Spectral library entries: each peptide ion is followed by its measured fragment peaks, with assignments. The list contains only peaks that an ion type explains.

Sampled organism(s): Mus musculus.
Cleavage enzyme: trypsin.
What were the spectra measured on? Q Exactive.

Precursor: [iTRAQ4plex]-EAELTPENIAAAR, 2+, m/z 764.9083
341.146 [1000] int PEN
175.119 [694] y1
474.232 [623] b3
145.110 [612] tag ion
274.151 [589] b1
246.156 [513] y2
345.189 [336] b2
158.092 [333] y1-17
446.237 [256] a3
229.130 [157] y2-17
587.316 [147] b4
112.087 [142] imm(R-17)
102.055 [137] imm(E)
317.194 [127] y3
454.230 [103] int PENI
670.354 [96] b5-18
388.230 [88] y4
299.172 [80] int NIA
442.193 [72] int TPEN
Assignment confidence: 99%

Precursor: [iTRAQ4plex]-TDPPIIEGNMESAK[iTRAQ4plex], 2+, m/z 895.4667
291.214 [1000] y1
361.184 [918] b2
449.284 [467] y3
145.109 [397] tag ion
308.197 [348] int PPI
362.252 [306] y2
246.156 [256] b1
218.161 [217] a1
421.281 [191] int PPII
709.369 [186] y5
880.432 [165] y7
578.327 [149] y4
1009.463 [137] y8
560.317 [116] y4-18
1122.547 [112] y9
344.241 [100] y2-18
301.115 [97] int EGN
991.455 [97] y8-18
102.056 [89] imm(E)
Assignment confidence: 99%

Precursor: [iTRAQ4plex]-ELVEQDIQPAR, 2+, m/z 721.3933
175.119 [1000] y1
274.151 [519] b1
145.109 [511] tag ion
158.092 [403] y1-17
246.156 [402] y2
102.055 [258] imm(E)
112.087 [221] imm(R-17)
326.182 [214] y3-17
387.236 [210] b2
343.208 [131] y3
Assignment confidence: 99%

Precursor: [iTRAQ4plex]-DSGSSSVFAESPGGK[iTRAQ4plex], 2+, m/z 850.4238
502.310 [1000] y4
291.214 [601] y1
647.277 [365] b6-18
145.109 [359] tag ion
260.135 [267] b1
348.236 [249] y2
405.258 [244] y3
589.343 [202] y5
746.343 [197] b7-18
473.211 [183] b4-18
560.242 [139] b5-18
463.228 [136] a4
665.285 [131] b6
491.220 [124] b4
404.189 [113] b3
637.291 [106] a6
120.081 [103] imm(F)
718.386 [102] y6
578.252 [81] b5
Assignment confidence: 99%